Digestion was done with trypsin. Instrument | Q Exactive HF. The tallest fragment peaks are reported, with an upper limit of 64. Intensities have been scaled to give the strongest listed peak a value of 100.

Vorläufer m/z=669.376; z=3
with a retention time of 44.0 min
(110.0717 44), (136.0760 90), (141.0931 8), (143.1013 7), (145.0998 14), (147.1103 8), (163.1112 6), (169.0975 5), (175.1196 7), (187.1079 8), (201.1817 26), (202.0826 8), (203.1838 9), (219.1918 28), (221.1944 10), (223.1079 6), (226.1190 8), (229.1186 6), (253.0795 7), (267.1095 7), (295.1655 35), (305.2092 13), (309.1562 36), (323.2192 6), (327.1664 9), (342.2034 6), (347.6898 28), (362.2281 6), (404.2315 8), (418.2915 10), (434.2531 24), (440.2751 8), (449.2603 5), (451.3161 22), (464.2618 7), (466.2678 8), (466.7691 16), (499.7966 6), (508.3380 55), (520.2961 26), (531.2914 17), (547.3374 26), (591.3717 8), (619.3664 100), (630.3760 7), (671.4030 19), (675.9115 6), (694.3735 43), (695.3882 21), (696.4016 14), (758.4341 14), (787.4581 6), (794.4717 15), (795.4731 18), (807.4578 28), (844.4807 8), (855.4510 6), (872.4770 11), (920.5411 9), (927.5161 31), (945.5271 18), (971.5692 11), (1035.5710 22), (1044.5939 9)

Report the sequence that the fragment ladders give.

With a charge of 3+, the precursor at m/z 669.376 amounts to 2005.106 Da as a neutral molecule.

Series: y; read from: C-terminus; start: water plus a proton (19.018):
y1 451.3161: +432.2983 = K(+304.21)
y2 508.3380: +57.0219 = G
y3 671.4030: +163.0650 = Y
y4 758.4341: +87.0311 = S
y5 872.4770: +114.0429 = N
Between the last y ion and the whole peptide (MH+): 1133.64 = a gap (residues unknown)

In the b series, reading runs from the N-terminus and begins at a proton (1.007):
b1 434.2531: +433.2458 = E with the terminal +304.21
b2 547.3374: +113.0843 = L/I
b3 694.3735: +147.0361 = M(+15.99)
b4 807.4578: +113.0843 = L/I
b5 920.5411: +113.0833 = L/I
b6 1035.5710: +115.0299 = D

b 1035.5710 plus y 872.4770 differs from the neutral mass plus two protons by 99.07 = V

Result: [iTRAQ8plex]-EIM[Oxidation]LLDVNSYGK[iTRAQ8plex], 2005.102 Da (calculated). The ladders do not distinguish L from I.

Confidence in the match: near certain, 99%
Interpreted peaks:
- 136.0760: imm Y
- 342.2034: internal-LLD
- 434.2531: b1
- 451.3161: y1
- 508.3380: y2
- 547.3374: b2
- 630.3760: b3-CH4SO
- 671.4030: y3
- 694.3735: b3
- 758.4341: y4
- 807.4578: b4
- 855.4510: y5-NH3
- 872.4770: y5
- 920.5411: b5
- 971.5692: b6-CH4SO
- 1035.5710: b6